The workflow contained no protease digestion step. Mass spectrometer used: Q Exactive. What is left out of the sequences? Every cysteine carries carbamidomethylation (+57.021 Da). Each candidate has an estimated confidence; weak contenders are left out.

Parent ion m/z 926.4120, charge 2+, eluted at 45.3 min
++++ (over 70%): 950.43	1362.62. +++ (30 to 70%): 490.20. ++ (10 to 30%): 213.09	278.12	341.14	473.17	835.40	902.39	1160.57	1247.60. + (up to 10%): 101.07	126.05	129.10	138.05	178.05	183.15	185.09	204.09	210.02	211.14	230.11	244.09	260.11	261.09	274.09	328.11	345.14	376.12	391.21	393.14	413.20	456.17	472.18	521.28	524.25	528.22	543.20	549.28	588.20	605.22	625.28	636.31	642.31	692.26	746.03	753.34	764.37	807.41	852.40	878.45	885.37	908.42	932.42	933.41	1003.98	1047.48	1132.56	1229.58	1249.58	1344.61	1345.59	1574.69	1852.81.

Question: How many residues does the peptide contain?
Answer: Number of residues: 17.

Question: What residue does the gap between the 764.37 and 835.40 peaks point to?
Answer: The two peaks differ by 71.03; this matches alanine (A), residue mass 71.04.

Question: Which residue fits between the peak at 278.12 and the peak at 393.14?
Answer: That is a gap of 115.02, so it matches aspartate (D) (residue mass 115.03).

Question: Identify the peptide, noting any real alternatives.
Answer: RSFSASQADPLSDPDQM (99%)

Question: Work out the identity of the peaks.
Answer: 278.12 y2, 393.14 y3, 490.20 y4, 605.22 y5, 692.26 y6, 902.39 y8, 391.21 b3, 549.28 b5, 636.31 b6, 764.37 b7, 835.40 b8, 950.43 b9, 1047.48 b10, 524.25 b10²⁺, 1160.57 b11, 1247.60 b12, 1362.62 b13, 1574.69 b15, 260.11 y2-H2O, 261.09 y2-NH3, 376.12 y3-NH3, 472.18 y4-H2O, 473.17 y4-NH3, 588.20 y5-NH3, 885.37 y8-NH3, 932.42 b9-H2O, 933.41 b9-NH3, 1229.58 b12-H2O, 1344.61 b13-H2O, 1345.59 b13-NH3, 521.28 a5, 807.41 a8, 183.15 int. PL-CO, 185.09 int. DP-CO, 211.14 int. PL, 213.09 int. DP, 244.09 int. DQ, 328.11 int. DPD, 341.14 int. PDQ, 413.20 int. DPLS, 456.17 int. DPDQ, 625.28 int. PLSDPD, 101.07 imm. Q

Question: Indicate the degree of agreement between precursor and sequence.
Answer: That is an error of -0.6 ppm, since the calculated m/z is 926.4125.

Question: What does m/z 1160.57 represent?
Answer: m/z 1160.57 is assigned as b11, that is, the first 11 residues (RSFSASQADPL), charge 1+.

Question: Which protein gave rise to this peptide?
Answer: Pro-glucagon (GCG, P01275, Homo sapiens), residues 31 to 47.

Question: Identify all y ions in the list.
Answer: y2, y3, y4, y5, y6 and y8.